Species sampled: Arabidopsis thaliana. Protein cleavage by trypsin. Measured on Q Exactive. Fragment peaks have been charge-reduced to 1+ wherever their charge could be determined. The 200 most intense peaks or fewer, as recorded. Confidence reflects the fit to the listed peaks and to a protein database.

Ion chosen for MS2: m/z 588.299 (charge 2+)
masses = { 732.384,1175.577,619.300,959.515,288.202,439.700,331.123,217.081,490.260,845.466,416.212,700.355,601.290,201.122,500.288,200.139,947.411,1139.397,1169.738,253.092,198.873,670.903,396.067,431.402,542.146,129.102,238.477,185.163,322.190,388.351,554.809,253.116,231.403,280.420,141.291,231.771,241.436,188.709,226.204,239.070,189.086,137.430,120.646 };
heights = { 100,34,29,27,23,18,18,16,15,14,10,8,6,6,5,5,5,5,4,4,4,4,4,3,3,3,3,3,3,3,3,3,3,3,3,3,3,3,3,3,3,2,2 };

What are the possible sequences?
1. SENILESDLR: 99%

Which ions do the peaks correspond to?
189.086: a2; 217.081: b2; 288.202: y2; 331.123: b3; 490.260: y4; 601.290: y5-H2O; 619.300: y5; 732.384: y6; 845.466: y7; 959.515: y8; 1175.577: parent